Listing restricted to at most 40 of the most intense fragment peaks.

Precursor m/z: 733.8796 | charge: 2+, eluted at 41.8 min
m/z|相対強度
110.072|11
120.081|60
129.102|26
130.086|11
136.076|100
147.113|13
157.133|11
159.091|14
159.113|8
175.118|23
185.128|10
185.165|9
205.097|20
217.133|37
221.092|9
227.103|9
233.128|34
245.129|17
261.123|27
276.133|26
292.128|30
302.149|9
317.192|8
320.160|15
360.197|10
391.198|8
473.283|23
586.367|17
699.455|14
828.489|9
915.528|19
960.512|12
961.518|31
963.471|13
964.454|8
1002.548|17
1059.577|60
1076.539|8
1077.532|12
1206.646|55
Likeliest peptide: YPFGSSELLGVAAR
Probability correct: 90%
Modifications: none
Formula: C67H103N17O20
Mass error: -8.1 ppm
Matched intensity: 68%
Source protein: glycine--tRNA ligase (PCOR1329_LOCUS76937, A0ABN9XI67)
Location: 329-342
Observed mass: 1465.745 Da
Order not shown by the fragments: Y1-P2, G10-V11
Peak annotations: 120.081 [imm(F)], 136.076 [imm(Y)], 175.118 [y1], 205.097 [FG internal], 217.133 [PF-CO internal], 233.128 [a2], 245.129 [PF internal], 261.123 [b2], 292.128 [FGS internal], 302.149 [PFG internal], 317.192 [y3], 473.283 [y5], 586.367 [y6], 699.455 [y7], 828.489 [y8], 915.528 [y9], 1002.548 [y10], 1059.577 [y11], 1206.646 [y12]

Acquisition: Material from Prorocentrum donghaiense was analysed. Sample details: material: cells (field phytoplankton); setting: coastal sea, dinoflagellate bloom area; extract: tryptic peptides, high-pH reversed-phase fraction. Digestion protease: trypsin. Acquisition: HCD on Q Exactive HF.